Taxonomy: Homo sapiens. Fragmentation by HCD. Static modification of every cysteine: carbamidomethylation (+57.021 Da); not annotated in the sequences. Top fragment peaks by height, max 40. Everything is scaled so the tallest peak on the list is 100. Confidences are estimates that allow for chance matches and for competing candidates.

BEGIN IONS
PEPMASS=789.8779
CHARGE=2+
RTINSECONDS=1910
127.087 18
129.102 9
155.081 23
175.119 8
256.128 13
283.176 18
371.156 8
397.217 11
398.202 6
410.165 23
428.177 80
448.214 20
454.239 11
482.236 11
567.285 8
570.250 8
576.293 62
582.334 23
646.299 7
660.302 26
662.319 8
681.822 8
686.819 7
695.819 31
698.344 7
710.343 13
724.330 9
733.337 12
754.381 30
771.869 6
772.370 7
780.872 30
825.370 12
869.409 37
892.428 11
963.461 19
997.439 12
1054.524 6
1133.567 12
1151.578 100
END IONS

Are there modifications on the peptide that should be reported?
Yes, the peptide bears deamidation on N9.

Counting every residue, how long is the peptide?
17 residues long.

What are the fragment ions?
[(127.087, "a2"), (155.081, "b2"), (256.128, "b3"), (283.176, "internal-PGK"), (371.156, "internal-PTGD"), (397.217, "y4"), (398.202, "internal-DPGK"), (410.165, "b5-H2O"), (428.177, "b5"), (454.239, "y5"), (567.285, "y12-H2O²⁺"), (570.250, "internal-PGKN(+0.98)GD"), (576.293, "y12²⁺"), (582.334, "y6"), (660.302, "b14²⁺"), (662.319, "y14²⁺"), (686.819, "b15-H2O²⁺"), (695.819, "b15²⁺"), (710.343, "b8"), (724.330, "b16²⁺"), (754.381, "y8"), (780.872, "prec-H2O²⁺"), (825.370, "b9"), (869.409, "y9"), (1054.524, "y11"), (1133.567, "y12-H2O"), (1151.578, "y12")]

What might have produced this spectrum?
GPTGDPGKN(+0.98)GDKGHAGL - 99%

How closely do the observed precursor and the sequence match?
A theoretical m/z of 789.8790 puts the error at -1.4 ppm.

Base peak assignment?
That's y12 at m/z 1151.578, in other words the last 12 residues (PGKNGDKGHAGL), charge 1+.

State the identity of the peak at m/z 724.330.
m/z 724.330 corresponds to b16²⁺, i.e. the first 16 residues (GPTGDPGKNGDKGHAG), charge 2+.